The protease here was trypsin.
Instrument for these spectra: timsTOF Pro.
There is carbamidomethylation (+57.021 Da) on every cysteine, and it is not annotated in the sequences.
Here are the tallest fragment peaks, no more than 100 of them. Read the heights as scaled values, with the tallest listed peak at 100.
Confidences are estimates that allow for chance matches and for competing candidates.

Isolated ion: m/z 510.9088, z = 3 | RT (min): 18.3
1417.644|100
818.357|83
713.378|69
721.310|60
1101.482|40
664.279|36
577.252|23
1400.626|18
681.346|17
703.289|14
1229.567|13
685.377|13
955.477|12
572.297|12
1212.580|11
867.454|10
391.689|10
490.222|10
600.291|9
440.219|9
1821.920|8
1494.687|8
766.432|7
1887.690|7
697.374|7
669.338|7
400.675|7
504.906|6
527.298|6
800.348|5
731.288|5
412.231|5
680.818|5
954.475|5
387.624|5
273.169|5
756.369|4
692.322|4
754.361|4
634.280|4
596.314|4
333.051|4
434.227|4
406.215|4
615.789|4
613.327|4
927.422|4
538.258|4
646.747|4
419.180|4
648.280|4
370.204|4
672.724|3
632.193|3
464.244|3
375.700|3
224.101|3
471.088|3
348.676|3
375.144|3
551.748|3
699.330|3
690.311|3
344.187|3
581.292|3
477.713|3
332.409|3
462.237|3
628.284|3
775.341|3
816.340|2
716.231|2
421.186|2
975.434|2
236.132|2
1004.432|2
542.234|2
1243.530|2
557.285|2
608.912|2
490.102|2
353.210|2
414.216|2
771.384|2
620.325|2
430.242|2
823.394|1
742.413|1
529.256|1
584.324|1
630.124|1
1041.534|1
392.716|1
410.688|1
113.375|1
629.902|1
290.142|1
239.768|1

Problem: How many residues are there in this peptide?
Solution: 14 residues in total.

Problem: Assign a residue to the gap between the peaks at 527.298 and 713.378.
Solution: A residue mass of 186.079, that of tryptophan (W), matches the observed gap of 186.080.

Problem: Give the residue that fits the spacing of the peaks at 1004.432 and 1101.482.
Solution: Gap of 97.050 observed, consistent with residue mass 97.053 for proline (P).

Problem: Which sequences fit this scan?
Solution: LGMKPWPGSSAEDR, 0.99

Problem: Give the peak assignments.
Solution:
290.142 y2
348.676 b6-NH3++
400.675 y8-H2O++
412.231 b4-H2O
414.216 GMKP internal
419.180 y3
430.242 b4
434.227 b8++
490.222 y4
504.906 precursor-H2O+++
527.298 b5
542.234 y10-H2O++
577.252 y5
664.279 y6
680.818 y12++
685.377 a6
703.289 y7-H2O
713.378 b6
721.310 y7
800.348 y8-H2O
818.357 y8
867.454 b8
954.475 b9
1004.432 y9
1041.534 b10
1101.482 y10
1212.580 y11-NH3
1229.567 y11
1400.626 y13-NH3
1417.644 y13

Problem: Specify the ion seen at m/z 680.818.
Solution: The ion observed at m/z 680.818 is y12++. It represents the last 12 residues (MKPWPGSSAEDR), charge 2+.

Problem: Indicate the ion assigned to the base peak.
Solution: The annotation at m/z 1417.644 is y13, which stands for the last 13 residues (GMKPWPGSSAEDR), charge 1+.

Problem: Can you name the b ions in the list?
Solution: b4, b5, b6, b8, b9 and b10.

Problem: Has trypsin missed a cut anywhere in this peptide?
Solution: Missed cleavages: none.